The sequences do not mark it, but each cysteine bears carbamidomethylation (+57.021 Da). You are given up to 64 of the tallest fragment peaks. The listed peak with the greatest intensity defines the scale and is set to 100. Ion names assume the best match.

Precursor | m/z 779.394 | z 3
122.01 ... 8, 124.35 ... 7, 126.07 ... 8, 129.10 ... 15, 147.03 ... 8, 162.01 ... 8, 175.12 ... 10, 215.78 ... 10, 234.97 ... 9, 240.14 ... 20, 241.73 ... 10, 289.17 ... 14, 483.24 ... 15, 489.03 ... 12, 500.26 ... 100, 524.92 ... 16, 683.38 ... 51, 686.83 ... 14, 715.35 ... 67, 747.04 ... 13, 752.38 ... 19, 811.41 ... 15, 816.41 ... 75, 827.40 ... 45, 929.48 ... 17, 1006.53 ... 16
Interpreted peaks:
* 175.12 = y1
* 289.17 = y2
* 500.26 = y4
* 715.35 = y6
* 816.41 = y7
* 929.48 = y8
* 811.41 = b15(2+)
* 483.24 = y4-17
* 240.14 = b2-18
* 752.38 = b14-17(2+)
Best match: (+42.01)-SKPVETPPEQNGTLTSQPNNR
Reliability: 90%
Close rivals: none
Chemical formula: C97H158N30O37 | Theoretical neutral mass: 2335.1404 Da | Measured neutral mass: 2335.160 Da

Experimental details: Sample source (organism): Homo sapiens. Proteins were digested with trypsin. These are HCD spectra.